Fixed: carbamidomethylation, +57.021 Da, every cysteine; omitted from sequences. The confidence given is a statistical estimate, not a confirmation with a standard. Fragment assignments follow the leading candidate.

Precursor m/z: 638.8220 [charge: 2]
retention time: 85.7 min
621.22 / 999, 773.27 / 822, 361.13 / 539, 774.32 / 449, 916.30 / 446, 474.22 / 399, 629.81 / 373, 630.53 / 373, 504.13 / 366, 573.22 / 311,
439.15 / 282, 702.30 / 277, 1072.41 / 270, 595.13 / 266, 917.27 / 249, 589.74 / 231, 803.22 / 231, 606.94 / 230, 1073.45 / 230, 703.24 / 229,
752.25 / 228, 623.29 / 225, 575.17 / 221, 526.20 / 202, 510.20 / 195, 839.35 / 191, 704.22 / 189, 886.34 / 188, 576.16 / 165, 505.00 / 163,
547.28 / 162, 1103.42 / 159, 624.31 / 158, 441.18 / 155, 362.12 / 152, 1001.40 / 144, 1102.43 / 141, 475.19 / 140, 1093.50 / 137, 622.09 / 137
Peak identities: 361.13: y2 +WR | 474.22: y3 +L | 573.22: y4 +V | 702.30: y5 +E | 773.27: y6 +A | 886.34: y7 +I | 1001.40: y8 +D | 1072.41: y9 +A | 504.13: b5 | 575.17: b6 +A | 803.22: b8 +EV | 916.30: b9 +L | 1102.43: b10 +W | 629.81: precursor-H2O^2 | 630.53: precursor-NH3^2 | 362.12: y2 isotope | 475.19: y3 isotope | 505.00: b5 isotope | 774.32: y6 isotope | 917.27: b9 isotope | 1073.45: y9 isotope
Peptide: GM[+15.9949]ADIAEVLWR (confidence 0.99)
Mods: oxidation on M2
Calculated mass: 1275.6282 Da
Species: Escherichia coli
Specificity: one end was not made by the enzyme
Order not fixed by the main ion series: G1-M2

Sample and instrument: Organism: Escherichia coli. Conditions of this sample: method: C18 nanoLC, Orbitrap Fusion Lumos, positive mode, DDA CID. Digestion was done with trypsin. The data were collected using CID fragmentation. Expect fragment mass errors of up to 0.5 m/z.